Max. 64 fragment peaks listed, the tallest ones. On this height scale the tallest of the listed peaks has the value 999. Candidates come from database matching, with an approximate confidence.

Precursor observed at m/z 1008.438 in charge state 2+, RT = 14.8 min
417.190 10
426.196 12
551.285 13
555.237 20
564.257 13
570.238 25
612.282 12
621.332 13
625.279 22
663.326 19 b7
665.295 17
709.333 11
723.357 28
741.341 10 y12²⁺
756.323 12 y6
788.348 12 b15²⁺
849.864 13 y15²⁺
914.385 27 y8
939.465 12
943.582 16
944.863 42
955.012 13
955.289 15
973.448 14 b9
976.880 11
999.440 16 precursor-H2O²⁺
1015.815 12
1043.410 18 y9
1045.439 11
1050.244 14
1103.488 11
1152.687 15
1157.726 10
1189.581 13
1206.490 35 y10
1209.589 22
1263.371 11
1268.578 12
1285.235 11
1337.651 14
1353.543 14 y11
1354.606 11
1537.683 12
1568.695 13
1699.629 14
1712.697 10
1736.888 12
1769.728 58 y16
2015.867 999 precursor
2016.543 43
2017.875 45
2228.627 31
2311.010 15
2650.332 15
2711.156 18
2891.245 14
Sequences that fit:
  FVAGCGKFYEGTADEMYK, probability 0.90
PTMs: none
Explained intensity: 64%
Backbone bonds with an ion: 9 of 17
Measured neutral mass: 2014.861 Da
Order not fixed by the main ion series: F1-V2, G4-G6, G11-T12, A13-E15, M16-K18

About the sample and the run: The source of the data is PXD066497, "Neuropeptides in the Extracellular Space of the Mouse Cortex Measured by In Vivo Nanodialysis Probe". Taxonomy: Mus musculus. Proteolytic digestion was not part of the sample preparation. The mass spectrometer used for acquisition was timsTOF Pro.